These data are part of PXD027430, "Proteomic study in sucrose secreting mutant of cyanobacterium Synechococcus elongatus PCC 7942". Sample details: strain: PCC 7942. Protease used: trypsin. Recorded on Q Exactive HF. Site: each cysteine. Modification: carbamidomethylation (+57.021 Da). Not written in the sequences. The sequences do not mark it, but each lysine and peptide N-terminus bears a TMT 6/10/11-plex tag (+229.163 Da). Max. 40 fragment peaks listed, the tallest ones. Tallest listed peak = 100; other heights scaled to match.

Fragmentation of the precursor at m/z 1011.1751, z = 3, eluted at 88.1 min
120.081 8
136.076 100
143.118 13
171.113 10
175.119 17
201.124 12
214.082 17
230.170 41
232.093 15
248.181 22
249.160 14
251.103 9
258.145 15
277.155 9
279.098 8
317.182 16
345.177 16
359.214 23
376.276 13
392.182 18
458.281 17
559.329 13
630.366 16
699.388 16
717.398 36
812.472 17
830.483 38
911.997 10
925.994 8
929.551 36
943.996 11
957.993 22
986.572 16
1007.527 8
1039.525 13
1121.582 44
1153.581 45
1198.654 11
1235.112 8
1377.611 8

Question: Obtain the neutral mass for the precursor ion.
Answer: Neutral mass = 3 × (m/z − 1.00728) = 3030.503 Da.

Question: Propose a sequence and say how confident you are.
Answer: EVTASLVGPDAGREM[Oxidation]GVYLDYISSGLS, high, 99%

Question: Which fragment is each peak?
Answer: 136.076 -> Y immonium, 143.118 -> internal GL-CO, 171.113 -> internal GL, 201.124 -> y2-H2O, 214.082 -> internal SSG-H2O, 230.170 -> cleaved tag, 232.093 -> internal SSG, 249.160 -> internal YL-CO, 251.103 -> internal DY-CO, 258.145 -> y3-H2O, 277.155 -> internal YL, 279.098 -> internal DY, 345.177 -> y4-H2O, 359.214 -> b1, 392.182 -> internal YLD, 458.281 -> b2, 559.329 -> b3, 630.366 -> b4, 699.388 -> b5-H2O, 717.398 -> b5, 812.472 -> b6-H2O, 830.483 -> b6, 929.551 -> b7, 957.993 -> b17 2+, 986.572 -> b8, 1039.525 -> b18 2+, 1153.581 -> b20 2+, 1198.654 -> b10, 1235.112 -> b21 2+